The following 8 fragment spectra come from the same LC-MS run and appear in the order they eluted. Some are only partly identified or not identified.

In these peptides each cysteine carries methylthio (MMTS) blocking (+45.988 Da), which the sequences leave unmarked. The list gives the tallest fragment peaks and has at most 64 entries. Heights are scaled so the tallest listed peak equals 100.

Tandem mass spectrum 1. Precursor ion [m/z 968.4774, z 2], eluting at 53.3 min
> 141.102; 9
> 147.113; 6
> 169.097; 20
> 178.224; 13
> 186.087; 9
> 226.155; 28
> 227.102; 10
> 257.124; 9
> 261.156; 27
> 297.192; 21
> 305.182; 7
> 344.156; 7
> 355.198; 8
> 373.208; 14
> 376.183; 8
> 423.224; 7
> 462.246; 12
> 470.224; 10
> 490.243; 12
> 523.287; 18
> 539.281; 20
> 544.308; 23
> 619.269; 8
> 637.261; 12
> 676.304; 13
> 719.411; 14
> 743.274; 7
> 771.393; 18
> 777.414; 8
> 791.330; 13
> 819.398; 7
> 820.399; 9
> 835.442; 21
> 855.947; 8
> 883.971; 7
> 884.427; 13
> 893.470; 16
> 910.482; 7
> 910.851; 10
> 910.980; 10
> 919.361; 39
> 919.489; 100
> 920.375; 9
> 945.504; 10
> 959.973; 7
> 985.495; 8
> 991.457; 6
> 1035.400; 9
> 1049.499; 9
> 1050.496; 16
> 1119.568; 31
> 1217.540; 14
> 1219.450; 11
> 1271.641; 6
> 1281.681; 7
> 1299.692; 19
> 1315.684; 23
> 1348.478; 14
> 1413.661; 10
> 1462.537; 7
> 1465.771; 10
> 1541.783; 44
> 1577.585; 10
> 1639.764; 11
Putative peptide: not identified
A peptide near this m/z would explain some peaks: NAASQQDAVTEGAM[Oxidation]PAATGK (2+, m/z 967.45): y1 147.113, b2 186.087, b3 257.124, y3 305.182, b4 344.156, y6 544.308, y9 819.398, y11 1049.499

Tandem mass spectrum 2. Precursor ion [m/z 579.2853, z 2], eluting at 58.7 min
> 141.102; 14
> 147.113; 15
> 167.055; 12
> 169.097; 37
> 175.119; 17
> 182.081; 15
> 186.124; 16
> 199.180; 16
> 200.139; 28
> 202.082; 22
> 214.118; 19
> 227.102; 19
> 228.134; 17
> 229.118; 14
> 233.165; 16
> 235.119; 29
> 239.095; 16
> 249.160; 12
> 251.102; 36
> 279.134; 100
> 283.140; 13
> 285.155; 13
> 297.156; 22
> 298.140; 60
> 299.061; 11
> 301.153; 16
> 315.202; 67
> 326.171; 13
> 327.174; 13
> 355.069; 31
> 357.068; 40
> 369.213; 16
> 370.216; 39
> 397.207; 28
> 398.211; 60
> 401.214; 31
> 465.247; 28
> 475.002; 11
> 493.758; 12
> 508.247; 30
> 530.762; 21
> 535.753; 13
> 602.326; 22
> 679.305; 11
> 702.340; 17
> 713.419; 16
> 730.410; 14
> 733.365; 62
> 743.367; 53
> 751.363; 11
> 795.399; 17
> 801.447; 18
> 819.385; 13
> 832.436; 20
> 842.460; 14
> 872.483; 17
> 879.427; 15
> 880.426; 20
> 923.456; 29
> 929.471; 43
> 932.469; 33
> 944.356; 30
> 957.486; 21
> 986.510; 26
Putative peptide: no reliable match

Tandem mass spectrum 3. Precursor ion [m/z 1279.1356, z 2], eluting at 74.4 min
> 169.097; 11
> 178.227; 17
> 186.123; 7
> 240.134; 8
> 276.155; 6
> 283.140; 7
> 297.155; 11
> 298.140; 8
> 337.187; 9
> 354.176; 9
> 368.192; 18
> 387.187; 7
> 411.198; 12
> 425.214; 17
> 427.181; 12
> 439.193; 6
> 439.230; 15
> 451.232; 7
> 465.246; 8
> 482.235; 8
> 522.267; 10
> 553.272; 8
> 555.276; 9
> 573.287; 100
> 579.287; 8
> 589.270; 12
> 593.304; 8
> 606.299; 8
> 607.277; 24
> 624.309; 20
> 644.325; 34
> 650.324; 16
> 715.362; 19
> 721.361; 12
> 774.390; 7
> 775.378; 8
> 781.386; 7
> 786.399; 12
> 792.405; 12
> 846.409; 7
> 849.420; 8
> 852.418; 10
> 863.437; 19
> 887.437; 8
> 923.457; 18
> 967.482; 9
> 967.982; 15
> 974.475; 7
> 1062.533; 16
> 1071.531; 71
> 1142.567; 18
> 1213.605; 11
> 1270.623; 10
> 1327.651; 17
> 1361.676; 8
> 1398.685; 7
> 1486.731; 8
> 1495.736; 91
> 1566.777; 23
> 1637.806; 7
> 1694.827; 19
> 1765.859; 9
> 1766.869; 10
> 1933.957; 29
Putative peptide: unidentified

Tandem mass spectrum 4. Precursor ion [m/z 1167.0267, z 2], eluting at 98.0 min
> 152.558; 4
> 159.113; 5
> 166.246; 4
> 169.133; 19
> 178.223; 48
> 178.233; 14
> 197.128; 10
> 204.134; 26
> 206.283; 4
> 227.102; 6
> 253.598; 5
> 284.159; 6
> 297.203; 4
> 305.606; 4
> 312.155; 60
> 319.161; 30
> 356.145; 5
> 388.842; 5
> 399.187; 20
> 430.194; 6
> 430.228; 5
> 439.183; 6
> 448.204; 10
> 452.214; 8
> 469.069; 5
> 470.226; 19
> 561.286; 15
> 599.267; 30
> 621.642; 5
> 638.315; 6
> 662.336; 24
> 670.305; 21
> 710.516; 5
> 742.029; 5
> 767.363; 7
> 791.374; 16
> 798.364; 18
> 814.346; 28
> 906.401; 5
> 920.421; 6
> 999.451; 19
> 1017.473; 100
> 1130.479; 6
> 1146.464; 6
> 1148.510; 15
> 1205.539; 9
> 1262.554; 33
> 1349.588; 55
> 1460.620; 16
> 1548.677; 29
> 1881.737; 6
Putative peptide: no peptide assigned

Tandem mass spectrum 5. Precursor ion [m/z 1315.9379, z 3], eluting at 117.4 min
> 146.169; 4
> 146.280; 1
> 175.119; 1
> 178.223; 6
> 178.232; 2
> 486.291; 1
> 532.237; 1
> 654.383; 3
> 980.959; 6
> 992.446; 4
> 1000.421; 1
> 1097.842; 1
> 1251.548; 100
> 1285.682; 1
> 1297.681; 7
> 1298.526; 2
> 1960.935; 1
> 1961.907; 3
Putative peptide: unassigned

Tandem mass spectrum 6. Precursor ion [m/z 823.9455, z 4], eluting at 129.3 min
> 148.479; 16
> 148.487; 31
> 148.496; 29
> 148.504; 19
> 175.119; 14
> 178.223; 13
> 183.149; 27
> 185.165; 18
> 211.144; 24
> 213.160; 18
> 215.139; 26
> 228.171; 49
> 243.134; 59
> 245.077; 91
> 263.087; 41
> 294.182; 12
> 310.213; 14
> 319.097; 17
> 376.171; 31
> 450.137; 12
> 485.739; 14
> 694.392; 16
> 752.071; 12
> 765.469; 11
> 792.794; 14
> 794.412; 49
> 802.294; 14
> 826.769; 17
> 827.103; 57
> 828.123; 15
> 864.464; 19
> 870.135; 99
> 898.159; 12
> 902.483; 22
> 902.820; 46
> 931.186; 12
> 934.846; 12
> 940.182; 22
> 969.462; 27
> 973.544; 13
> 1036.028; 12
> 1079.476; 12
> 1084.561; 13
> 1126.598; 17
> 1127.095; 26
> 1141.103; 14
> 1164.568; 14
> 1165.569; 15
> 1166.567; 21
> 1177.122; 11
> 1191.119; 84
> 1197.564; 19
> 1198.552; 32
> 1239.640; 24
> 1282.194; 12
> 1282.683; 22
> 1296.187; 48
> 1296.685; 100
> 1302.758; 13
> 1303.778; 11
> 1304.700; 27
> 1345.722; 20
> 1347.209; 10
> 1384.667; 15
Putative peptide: VKPTLMTVRPPVPLPASSHPASTNEPIVLED - uncertain, 60%
Assignments:
m/z 211.144: b2-NH3
m/z 228.171: b2
m/z 245.077: y2-H2O
m/z 263.087: y2
m/z 294.182: internal PPV
m/z 310.213: internal VPL
m/z 376.171: y3
m/z 765.469: b14 2+
m/z 870.135: b25 3+
m/z 902.483: b26 3+
m/z 902.820: b26 3+ iso1
m/z 940.182: b27 3+
m/z 1296.187: b25-NH3 2+
m/z 1296.685: b25-NH3 2+ iso1
m/z 1302.758: b12-NH3
m/z 1304.700: b25 2+

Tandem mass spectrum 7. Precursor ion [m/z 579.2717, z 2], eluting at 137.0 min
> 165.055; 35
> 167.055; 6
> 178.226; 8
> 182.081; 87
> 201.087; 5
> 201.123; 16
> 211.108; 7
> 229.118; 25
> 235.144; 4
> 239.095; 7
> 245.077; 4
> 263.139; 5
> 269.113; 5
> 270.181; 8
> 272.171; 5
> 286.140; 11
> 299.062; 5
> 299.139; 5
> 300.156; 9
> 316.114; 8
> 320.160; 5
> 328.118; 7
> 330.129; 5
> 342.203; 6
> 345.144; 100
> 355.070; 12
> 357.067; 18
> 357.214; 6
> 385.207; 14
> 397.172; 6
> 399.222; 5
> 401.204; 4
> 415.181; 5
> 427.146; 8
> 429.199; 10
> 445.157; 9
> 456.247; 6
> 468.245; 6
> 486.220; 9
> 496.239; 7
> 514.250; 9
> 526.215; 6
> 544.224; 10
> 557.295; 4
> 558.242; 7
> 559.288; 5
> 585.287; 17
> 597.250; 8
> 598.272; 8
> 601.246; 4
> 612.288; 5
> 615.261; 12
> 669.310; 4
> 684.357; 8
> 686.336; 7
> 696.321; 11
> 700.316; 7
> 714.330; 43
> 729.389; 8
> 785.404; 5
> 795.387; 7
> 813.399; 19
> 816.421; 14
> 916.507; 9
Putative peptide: none found

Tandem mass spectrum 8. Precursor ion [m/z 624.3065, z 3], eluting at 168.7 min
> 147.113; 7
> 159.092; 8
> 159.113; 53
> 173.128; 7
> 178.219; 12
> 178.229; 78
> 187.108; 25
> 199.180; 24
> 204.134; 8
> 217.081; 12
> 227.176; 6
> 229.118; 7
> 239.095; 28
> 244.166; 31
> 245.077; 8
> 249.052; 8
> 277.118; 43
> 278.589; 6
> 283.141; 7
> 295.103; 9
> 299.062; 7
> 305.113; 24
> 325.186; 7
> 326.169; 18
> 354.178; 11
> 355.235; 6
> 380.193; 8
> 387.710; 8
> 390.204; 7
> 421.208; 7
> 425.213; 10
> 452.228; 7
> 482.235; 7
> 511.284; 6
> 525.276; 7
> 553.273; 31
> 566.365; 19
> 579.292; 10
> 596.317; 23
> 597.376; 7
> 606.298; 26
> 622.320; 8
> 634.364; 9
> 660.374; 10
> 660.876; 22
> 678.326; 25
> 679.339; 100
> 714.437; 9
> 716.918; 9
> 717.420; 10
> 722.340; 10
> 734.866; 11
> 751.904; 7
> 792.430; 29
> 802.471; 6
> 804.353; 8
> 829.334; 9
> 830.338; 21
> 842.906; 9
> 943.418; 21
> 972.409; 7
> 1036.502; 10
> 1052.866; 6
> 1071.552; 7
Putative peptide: LIQFCAIDELGTNYPK - probable, 95%
Assignments:
m/z 147.113: y1
m/z 199.180: a2
m/z 227.176: b2
m/z 244.166: y2
m/z 355.235: b3
m/z 387.710: y7-H2O 2+
m/z 390.204: y3-NH3
m/z 452.228: y8-H2O 2+
m/z 622.320: y5
m/z 679.339: y6
m/z 722.340: b6
m/z 792.430: y7
m/z 1036.502: y9

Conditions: Species: Mus musculus. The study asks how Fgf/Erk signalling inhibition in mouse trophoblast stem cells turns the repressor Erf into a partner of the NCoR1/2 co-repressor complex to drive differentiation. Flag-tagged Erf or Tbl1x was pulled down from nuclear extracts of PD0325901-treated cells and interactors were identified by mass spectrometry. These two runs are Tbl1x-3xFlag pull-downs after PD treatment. The sample: strain: TSGFP trophoblast stem cell line; material: trophoblast stem cells; genotype: Tbl1x-3xFlag overexpression; treatment: PD0325901; dose: 3 µM; extract: anti-FLAG co-immunoprecipitation of nuclear extract, on-bead digest; method: Orbitrap Fusion Lumos. The proteins underwent trypsin digestion. Fragmentation technique: HCD.